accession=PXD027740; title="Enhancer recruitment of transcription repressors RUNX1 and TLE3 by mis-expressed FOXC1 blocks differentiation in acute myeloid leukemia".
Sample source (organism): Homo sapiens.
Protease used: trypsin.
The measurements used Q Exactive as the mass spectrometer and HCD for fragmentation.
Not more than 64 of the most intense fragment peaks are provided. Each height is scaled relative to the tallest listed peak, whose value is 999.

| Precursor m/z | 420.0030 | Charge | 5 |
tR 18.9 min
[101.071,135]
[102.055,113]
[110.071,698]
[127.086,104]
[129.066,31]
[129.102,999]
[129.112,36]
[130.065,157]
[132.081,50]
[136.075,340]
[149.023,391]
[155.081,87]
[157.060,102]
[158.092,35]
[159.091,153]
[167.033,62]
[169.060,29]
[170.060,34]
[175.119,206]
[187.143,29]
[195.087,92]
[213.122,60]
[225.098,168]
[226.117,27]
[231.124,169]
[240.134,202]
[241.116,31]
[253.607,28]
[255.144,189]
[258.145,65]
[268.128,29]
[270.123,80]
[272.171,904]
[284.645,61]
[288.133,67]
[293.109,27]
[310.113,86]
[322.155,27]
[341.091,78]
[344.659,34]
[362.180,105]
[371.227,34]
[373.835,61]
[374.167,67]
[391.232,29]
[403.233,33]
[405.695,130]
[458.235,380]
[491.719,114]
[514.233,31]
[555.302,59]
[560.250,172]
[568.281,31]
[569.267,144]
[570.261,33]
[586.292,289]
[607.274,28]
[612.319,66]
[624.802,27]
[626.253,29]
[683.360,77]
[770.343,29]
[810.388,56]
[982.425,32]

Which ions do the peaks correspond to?
y1: 175.119
y2: 272.171
y4: 458.235
y5: 586.292
y6²⁺: 362.180
y7: 810.388
y7²⁺: 405.695
y9: 982.425
y9²⁺: 491.719
y10²⁺: 560.250
y10³⁺: 373.835
y13²⁺: 770.343
b3: 371.227
y1-NH3: 158.092
y2-NH3: 255.144
y5-H2O: 568.281
y5-NH3: 569.267
y5-H2O²⁺: 284.645
int(HG): 195.087
int(SH): 225.098
int(KE-H2O): 240.134
int(KE): 258.145
int(HGN(deam)): 310.113
imm Q: 101.071
imm E: 102.055
imm H: 110.071
imm R: 129.112
imm Y: 136.075
imm W: 159.091
y10³⁺ isotope: 374.167

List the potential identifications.
IKEWYEKHGN(deam)SHQGEPR 98%